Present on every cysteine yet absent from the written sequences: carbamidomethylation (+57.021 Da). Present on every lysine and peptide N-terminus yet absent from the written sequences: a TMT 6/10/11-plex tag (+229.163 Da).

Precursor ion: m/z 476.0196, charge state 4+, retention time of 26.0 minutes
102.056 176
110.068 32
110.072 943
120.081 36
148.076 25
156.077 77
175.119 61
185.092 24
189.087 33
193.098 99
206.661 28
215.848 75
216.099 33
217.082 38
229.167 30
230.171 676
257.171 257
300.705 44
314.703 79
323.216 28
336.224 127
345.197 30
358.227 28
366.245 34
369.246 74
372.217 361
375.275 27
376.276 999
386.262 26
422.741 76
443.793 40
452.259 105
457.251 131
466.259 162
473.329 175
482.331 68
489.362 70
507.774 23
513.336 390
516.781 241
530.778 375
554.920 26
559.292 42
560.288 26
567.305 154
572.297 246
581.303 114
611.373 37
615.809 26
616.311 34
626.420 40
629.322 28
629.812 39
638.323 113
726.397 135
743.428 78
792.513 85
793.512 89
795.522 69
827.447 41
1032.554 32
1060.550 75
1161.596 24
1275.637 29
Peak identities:
102.06 → E immonium
110.07 → H immonium
189.09 → internal-TS
216.10 → internal-TN
217.08 → internal-DT
230.17 → cleaved tag
257.17 → y2++
314.70 → b3++
372.22 → b4++
376.28 → y1
422.74 → b5++
457.25 → b6-H2O++
466.26 → b6++
482.33 → b2-NH3
513.34 → y2
530.78 → b7++
572.30 → b8-H2O++
581.30 → b8++
611.37 → b3-NH3
626.42 → y3
629.32 → b9-H2O++
629.81 → b9-NH3++
638.32 → b9++
726.40 → b4-NH3
743.43 → b4
827.45 → b5-NH3
1032.55 → a7
1060.55 → b7
1161.60 → b8
1275.64 → b9
Interpretation: RLEDTSETNLHK, secure
Mods: only the fixed ones; Molecular formula: C75[13C]8H139N21[15N]2O27; Precursor mass error: +3.8 ppm; Matched intensity: 73%; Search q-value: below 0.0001; Protein match: Ubiquinol-cytochrome c reductase complex assembly factor 5 (Uqcc5, Q8C1Q6); Location: 66-77; Species: Mus musculus; Neutral mass: 1900.049 Da; Order not shown by the fragments: R1-E3

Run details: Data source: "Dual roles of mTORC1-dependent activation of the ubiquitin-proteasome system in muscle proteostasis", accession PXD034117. The sample derives from Mus musculus. Recorded for this sample: material: skeletal muscle. Protein cleavage by trypsin. Run on Q Exactive HF.